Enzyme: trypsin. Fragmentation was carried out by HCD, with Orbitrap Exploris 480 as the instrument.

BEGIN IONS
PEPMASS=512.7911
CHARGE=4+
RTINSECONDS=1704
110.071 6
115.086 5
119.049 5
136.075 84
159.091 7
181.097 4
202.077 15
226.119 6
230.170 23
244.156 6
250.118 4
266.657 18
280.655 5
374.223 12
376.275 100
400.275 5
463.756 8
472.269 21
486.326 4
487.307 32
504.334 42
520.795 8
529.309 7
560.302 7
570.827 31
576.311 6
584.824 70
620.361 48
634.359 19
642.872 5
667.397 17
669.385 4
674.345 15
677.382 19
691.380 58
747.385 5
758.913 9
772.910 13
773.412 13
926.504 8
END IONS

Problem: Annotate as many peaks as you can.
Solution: 376.28 (y1); 504.33 (y2); 667.40 (y3); 374.22 (b2); 560.30 (b3); 674.35 (b4); 472.27 (b6^2+); 520.80 (b7^2+); 584.82 (b8^2+); 634.36 (b9^2+); 691.38 (b10^2+); 772.91 (b11^2+); 486.33 (y2-H2O); 487.31 (y2-NH3); 244.16 (y2-NH3^2+); 926.50 (b6-NH3); 463.76 (b6-NH3^2+); 576.31 (b8-NH3^2+); 226.12 (int(PQ)); 136.08 (immonium Y); 159.09 (immonium W); 230.17 (tag ion); 773.41 (b11^2+ 13C)

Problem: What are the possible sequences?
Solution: (+229.16)-GSWNLRPQVNYQK(+229.16) [almost certain]

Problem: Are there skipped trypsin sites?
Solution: No, none.

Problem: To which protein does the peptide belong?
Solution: LPS-assembly protein LptD (EU348_12510, A0A411DNL7, Chryseobacterium indologenes), residues 281 to 293.

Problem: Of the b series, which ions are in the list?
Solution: b2, b3, b4, b6, b7, b8, b9, b10 and b11.

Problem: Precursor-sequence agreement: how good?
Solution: Calculated m/z: 512.7915; error: -0.8 ppm.